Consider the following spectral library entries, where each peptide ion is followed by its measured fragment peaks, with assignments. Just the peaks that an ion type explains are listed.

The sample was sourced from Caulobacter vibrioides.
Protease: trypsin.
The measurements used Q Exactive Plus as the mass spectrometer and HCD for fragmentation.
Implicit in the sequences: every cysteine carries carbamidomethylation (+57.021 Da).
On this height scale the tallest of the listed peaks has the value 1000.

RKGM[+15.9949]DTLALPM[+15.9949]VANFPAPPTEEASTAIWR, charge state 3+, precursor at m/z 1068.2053
[679.341,1000](y12++)  [1525.763,930](y14)  [1357.674,568](y12)  [1002.540,410](b9)  [839.423,221](b15++)  [245.095,136](internal PM[+15.9949])  [1260.625,125](y11)  [1428.704,123](y13)
[1677.847,103](b15)  [763.384,100](y14++)  [529.240,100](internal PM[+15.9949]VAN)  [676.312,96](internal PM[+15.9949]VANF)  [344.166,91](y2-NH3)  [766.391,90](b14++ iso1)  [765.887,86](b14++)  [1786.882,82](y16)
[938.546,76](b9-CH4SO)  [415.201,75](internal PM[+15.9949]VA)  [708.865,74](b13++)  [1672.841,73](y15)  [623.816,72](b11++)  [889.457,71](b8)  [1613.850,67](b15-CH4SO)  [804.433,61](y7)
[673.348,57](b12++)  [1781.929,54](b17-CH4SO)  [550.299,53](b10++)  [630.815,51](y11++)  [837.424,50](y15++ iso1)  [1846.943,45](b17 iso1)  [974.541,45](a9)  [836.924,43](y15++)
[733.401,39](y6)  [1845.944,37](b17)  [262.121,26](internal NF)  [1530.786,25](b14)  [361.197,24](y2)  [1649.844,24](a15)  [1246.627,23](b11)  [1416.735,23](b13)
[1857.905,23](y17)  [670.337,23](y12-H2O++)  [818.415,21](b7)  [604.287,20](b5)  [933.476,20](y8)  [1340.651,18](y12-NH3)  [1163.571,17](y10)  [915.459,17](y8-H2O)
[714.858,14](y13++)  [316.167,14](internal FPA)
Match probability: 99%

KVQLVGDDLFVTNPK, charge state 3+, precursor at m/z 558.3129
[120.081,1000](immonium F)  [244.165,748](y2)  [705.391,466](y6)  [459.258,427](y4)  [855.452,381](b8)  [129.102,306](y1-H2O)  [968.540,228](b9)  [358.209,174](y3)
[219.150,161](internal FV-CO)  [272.124,89](internal VGD)  [226.155,86](b4-H2O++)  [242.149,77](internal QL)  [469.316,75](b4)  [341.218,66](internal VQL)  [540.317,66](y5-H2O)  [568.382,64](b5)
[341.182,61](y3-NH3)  [147.112,61](y1)  [288.081,51](internal GDD)  [442.227,46](y4-NH3)  [247.144,46](internal FV)
Match probability: 99%